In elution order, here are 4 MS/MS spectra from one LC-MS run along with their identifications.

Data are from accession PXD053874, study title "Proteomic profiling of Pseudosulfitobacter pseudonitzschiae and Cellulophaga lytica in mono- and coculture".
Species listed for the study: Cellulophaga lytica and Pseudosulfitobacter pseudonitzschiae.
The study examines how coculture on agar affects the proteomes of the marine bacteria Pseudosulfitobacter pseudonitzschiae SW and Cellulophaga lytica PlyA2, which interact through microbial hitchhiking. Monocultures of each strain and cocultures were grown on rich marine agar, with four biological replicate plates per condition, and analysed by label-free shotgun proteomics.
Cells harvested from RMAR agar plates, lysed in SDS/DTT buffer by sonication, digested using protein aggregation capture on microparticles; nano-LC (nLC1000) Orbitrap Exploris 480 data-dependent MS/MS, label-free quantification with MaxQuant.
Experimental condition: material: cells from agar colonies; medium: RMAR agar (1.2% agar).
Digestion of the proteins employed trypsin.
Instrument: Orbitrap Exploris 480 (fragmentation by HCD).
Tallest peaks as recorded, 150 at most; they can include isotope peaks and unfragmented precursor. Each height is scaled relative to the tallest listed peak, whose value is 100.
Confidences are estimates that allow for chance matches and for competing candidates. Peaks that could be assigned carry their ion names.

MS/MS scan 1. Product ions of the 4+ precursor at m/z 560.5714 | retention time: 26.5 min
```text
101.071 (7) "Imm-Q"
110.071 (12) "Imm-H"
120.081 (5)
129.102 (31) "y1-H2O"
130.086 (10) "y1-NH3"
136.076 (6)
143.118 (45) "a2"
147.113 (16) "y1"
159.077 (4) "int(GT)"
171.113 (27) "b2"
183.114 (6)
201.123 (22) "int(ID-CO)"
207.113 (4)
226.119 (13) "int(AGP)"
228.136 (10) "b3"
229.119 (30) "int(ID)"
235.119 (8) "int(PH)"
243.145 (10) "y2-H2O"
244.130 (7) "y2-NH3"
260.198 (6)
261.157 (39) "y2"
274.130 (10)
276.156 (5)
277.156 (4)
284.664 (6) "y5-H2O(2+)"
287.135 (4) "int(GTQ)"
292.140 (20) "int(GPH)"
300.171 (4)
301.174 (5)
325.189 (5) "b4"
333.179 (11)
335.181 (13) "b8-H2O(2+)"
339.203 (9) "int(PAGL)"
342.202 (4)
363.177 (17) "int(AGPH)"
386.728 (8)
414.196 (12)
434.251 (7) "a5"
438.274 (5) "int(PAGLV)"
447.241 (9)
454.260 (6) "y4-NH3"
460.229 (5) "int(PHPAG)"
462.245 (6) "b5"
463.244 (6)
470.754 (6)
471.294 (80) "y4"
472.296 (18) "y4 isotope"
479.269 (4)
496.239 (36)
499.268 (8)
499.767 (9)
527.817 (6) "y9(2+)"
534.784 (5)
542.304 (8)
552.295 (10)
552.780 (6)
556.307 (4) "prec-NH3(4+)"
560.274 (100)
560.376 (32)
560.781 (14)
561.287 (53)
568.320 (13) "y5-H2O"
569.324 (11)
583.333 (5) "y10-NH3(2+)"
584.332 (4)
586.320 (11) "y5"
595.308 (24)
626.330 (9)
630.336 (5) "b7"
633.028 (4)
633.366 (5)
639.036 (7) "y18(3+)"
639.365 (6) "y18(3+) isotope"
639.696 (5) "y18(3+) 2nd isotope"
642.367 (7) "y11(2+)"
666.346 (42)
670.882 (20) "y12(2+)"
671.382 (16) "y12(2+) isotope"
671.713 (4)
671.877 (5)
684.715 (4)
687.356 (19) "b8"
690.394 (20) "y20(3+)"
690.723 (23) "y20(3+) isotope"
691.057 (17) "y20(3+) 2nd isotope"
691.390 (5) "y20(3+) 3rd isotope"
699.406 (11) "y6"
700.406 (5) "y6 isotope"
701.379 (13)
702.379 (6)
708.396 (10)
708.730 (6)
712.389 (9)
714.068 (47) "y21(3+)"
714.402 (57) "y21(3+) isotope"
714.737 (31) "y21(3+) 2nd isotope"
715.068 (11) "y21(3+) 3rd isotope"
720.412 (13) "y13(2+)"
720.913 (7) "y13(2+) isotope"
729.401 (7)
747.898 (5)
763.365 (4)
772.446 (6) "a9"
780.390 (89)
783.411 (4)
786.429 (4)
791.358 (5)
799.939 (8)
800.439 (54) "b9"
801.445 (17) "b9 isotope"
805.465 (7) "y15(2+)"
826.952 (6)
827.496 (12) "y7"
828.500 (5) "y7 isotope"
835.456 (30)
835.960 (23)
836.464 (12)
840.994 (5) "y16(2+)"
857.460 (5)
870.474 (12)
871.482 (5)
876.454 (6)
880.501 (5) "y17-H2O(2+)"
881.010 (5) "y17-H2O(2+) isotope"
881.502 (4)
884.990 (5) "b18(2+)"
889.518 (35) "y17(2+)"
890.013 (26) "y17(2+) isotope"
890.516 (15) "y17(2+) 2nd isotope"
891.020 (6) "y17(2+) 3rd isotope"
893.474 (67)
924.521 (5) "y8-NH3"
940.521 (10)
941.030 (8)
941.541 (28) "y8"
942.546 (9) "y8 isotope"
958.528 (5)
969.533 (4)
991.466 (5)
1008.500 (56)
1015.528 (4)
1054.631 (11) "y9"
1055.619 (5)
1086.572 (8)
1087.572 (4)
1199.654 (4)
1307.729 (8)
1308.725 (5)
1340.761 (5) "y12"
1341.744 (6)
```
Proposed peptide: VAGPHPAGLVGTQINKIDPINK
Confidence: 99%
Mass error: +3.6 ppm | Intensity explained: 53% | Source protein: Na(+)-translocating NADH-quinone reductase subunit A (nqrA, F0RB65)

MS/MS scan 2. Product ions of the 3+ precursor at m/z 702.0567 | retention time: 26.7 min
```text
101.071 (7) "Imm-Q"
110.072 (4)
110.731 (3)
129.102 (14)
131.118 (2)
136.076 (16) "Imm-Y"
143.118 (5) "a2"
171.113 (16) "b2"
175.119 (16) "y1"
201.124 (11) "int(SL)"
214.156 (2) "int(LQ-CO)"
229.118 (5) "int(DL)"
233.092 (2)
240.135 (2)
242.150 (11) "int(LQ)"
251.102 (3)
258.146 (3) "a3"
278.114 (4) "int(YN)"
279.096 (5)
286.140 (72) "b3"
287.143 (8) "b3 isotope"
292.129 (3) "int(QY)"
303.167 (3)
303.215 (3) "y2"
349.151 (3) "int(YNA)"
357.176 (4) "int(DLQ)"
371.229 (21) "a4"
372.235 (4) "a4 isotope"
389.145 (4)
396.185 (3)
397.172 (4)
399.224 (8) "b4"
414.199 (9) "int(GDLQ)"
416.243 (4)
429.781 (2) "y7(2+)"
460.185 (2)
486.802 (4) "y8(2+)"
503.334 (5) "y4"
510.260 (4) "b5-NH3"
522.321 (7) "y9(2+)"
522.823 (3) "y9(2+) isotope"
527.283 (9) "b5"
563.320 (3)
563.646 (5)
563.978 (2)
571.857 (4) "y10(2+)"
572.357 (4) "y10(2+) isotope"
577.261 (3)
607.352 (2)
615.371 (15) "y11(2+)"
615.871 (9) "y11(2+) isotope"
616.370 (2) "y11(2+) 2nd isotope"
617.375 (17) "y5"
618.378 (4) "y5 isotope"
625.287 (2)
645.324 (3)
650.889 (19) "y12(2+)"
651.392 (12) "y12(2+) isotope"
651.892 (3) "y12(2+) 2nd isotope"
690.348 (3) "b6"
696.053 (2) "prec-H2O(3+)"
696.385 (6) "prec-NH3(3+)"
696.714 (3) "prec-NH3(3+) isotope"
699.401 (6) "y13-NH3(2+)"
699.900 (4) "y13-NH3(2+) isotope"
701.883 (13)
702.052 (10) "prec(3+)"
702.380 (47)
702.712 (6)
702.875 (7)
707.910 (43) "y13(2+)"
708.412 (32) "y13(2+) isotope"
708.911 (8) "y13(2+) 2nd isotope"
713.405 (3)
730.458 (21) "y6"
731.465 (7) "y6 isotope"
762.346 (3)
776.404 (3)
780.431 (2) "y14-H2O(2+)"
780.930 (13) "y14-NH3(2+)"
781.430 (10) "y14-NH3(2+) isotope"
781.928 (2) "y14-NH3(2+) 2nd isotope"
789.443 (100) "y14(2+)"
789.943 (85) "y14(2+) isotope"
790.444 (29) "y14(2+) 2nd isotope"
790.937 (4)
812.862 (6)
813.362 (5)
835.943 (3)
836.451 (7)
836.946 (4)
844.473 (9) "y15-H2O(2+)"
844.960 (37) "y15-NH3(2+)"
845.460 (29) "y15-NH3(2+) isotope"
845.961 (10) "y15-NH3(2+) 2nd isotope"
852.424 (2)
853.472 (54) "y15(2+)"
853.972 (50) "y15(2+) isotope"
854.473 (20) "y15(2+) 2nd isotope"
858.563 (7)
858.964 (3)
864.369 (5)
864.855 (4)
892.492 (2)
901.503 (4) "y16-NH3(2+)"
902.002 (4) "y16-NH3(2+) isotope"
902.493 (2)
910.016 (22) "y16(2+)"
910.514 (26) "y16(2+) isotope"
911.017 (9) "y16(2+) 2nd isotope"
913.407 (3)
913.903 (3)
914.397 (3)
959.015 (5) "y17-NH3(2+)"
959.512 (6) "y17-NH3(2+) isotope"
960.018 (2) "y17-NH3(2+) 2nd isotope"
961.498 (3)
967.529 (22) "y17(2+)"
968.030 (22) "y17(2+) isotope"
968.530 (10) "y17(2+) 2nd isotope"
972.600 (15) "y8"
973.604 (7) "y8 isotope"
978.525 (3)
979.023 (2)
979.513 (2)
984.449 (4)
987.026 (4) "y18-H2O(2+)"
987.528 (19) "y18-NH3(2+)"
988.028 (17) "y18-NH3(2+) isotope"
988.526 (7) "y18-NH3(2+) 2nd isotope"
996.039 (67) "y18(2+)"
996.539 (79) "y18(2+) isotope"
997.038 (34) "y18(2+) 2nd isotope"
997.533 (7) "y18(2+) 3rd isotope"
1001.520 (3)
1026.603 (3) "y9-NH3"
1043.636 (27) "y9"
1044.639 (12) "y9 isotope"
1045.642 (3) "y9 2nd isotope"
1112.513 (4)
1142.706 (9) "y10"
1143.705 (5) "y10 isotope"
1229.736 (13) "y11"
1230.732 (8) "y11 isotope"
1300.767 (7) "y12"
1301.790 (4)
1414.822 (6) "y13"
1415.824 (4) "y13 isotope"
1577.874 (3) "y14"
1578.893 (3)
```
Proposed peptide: IGDLQYNASVANKLNSLKR
Confidence: 99%
Mass error: +2.2 ppm | Intensity explained: 85% | Source protein: ATP synthase subunit delta (atpH, F0RHV4)

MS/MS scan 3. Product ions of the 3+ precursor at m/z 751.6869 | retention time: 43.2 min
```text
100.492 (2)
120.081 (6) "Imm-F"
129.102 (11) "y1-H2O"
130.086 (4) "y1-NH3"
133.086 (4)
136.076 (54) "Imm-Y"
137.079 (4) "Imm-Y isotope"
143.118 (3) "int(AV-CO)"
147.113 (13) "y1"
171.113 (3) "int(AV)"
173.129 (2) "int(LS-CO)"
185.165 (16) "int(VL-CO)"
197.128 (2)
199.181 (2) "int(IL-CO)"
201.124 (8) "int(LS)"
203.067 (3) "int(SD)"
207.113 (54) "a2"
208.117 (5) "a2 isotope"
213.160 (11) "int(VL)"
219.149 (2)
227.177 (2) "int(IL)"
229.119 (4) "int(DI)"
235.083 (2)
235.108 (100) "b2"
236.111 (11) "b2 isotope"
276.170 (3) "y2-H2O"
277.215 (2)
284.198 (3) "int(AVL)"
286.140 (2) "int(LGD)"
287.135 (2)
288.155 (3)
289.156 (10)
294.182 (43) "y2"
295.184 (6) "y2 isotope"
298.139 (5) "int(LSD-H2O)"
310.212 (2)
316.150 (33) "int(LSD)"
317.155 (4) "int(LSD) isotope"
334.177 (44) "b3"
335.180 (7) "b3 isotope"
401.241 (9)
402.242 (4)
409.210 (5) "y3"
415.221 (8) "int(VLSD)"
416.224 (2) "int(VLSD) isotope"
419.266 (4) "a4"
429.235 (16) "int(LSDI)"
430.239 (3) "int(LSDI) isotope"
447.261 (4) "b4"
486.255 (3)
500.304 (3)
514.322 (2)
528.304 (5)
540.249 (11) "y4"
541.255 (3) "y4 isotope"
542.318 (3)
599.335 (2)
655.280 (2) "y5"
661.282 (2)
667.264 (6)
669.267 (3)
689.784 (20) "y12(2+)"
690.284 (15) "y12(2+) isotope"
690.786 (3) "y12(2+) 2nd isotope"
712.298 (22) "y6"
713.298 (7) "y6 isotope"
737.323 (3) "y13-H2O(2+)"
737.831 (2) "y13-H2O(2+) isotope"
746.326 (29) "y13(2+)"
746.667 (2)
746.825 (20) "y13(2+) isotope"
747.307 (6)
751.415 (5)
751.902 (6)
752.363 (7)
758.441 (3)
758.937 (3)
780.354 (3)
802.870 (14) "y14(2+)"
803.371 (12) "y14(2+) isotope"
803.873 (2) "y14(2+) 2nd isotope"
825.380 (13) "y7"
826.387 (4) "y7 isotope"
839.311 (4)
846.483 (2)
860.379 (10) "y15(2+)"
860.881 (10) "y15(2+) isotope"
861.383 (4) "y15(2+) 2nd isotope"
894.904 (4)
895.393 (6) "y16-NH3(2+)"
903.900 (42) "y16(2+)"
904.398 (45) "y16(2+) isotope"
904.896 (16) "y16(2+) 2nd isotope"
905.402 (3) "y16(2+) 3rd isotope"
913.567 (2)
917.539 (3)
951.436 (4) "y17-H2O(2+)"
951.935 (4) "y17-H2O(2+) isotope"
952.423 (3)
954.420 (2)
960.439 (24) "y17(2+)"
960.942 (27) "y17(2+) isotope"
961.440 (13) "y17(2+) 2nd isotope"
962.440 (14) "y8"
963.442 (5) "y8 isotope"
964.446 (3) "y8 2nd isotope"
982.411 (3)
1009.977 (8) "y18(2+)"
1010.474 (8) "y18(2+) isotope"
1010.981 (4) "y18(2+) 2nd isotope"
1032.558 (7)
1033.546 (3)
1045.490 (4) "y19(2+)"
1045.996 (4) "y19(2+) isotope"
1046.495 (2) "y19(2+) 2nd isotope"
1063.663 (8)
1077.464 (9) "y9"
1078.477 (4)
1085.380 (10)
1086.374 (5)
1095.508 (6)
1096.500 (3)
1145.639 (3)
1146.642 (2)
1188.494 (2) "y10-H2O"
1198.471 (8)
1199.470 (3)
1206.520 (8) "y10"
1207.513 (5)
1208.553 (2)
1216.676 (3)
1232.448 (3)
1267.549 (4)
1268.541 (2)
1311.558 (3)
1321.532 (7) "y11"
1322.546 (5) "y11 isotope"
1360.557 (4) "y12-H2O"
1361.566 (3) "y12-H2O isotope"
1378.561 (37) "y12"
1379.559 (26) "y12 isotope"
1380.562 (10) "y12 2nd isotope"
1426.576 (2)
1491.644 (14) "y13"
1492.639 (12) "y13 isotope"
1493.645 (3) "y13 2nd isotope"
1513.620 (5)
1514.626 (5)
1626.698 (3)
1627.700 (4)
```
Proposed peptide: YAVLSDILGDEDHLGDMDFK
Confidence: 99%
Mass error: +3.6 ppm | Intensity explained: 82% | Source protein: Polyribonucleotide nucleotidyltransferase (pnp, F0RB86)

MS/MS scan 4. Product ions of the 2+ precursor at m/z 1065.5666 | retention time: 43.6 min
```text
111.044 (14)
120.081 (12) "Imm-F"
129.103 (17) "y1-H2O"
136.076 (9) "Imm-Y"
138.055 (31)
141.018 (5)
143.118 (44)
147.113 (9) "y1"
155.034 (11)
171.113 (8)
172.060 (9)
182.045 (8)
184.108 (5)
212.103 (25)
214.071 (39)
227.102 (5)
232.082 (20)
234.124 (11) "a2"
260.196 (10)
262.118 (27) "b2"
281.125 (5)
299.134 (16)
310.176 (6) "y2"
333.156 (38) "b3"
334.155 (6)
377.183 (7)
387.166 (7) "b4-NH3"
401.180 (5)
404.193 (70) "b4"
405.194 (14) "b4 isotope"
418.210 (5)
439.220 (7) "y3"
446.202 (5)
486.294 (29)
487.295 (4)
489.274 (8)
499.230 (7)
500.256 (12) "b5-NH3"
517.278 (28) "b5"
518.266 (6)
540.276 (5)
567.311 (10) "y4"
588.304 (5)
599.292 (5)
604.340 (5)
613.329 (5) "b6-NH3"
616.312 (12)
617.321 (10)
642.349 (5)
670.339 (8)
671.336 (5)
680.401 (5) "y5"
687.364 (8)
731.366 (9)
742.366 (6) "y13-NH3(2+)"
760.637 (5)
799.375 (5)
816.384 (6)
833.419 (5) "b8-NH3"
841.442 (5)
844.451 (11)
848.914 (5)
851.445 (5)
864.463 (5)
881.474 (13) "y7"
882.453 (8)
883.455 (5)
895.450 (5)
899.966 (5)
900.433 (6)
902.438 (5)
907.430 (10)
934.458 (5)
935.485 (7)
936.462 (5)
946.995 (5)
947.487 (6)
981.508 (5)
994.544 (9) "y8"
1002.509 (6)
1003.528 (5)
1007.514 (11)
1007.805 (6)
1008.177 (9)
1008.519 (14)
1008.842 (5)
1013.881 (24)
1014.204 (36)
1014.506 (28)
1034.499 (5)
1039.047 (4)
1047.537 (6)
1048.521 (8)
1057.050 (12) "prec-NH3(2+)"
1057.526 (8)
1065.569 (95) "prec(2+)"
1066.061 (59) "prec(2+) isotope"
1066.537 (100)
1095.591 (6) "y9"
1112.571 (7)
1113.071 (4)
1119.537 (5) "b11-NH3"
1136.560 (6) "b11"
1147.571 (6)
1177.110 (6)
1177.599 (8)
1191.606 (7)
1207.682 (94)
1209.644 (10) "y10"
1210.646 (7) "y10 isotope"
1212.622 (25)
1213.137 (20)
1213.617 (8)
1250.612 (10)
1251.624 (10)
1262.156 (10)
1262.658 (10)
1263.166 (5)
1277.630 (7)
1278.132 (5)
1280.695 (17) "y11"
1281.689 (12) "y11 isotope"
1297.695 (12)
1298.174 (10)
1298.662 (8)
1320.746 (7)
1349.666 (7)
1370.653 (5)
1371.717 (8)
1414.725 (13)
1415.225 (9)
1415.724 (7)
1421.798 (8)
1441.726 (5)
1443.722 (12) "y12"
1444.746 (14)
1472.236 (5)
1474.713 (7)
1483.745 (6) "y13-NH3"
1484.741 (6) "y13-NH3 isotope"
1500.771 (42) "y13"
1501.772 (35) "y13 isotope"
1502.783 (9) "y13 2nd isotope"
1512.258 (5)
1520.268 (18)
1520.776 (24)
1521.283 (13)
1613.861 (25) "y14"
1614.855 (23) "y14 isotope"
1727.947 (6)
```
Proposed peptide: NFAAILGYANTLSNLKEYK
Confidence: 99%
Mass error: +1.4 ppm | Intensity explained: 36% | Source protein: Tetratricopeptide TPR_2 repeat-containing protein (Celly_1234, F0RGN3)